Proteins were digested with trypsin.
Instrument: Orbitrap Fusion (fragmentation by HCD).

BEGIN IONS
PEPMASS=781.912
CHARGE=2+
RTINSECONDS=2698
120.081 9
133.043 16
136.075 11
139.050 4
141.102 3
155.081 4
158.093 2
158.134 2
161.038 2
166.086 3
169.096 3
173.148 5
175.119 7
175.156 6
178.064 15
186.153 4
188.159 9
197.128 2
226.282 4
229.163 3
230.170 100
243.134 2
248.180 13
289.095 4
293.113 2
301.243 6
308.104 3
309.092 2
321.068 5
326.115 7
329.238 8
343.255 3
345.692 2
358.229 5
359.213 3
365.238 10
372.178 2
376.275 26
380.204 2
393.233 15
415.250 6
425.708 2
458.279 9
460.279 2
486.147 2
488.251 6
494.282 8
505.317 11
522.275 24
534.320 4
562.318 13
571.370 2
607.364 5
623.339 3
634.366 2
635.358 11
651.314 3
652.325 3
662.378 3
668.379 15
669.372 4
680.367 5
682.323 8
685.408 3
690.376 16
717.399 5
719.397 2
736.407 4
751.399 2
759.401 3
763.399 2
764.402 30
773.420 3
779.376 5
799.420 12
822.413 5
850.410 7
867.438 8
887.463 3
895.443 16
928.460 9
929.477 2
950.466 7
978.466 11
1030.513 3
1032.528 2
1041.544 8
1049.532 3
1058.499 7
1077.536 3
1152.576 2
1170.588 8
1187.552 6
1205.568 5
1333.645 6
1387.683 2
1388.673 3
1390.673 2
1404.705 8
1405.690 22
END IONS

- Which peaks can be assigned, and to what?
  m/z 376.275: y1 +K[+229.1629]
m/z 505.317: y2 +E
m/z 668.379: y3 +Y
m/z 799.420: y4 +M
m/z 928.460: y5 +E
m/z 1041.544: y6 +L
m/z 1170.588: y7 +E
m/z 393.233: b1 +[+229.1629]-Y
m/z 522.275: b2 +E
m/z 635.358: b3 +L
m/z 764.402: b4 +E
m/z 895.443: b5 +M
m/z 1058.499: b6 +Y
m/z 1187.552: b7 +E
m/z 1152.576: y7-H2O
m/z 365.238: a1
m/z 494.282: a2
m/z 607.364: a3
m/z 736.407: a4
m/z 1030.513: a6
m/z 372.178: int(ELE)
m/z 136.075: imm(Y)
m/z 230.170: intact tag

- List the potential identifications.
  [+229.1629]-YELEMYEK[+229.1629]
Reliability: firm

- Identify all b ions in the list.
  b1, b2, b3, b4, b5, b6 and b7.

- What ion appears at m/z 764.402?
  m/z 764.402 is assigned as b4, that is, the first 4 residues (YELE), charge 1+.

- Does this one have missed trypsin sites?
  No site was missed.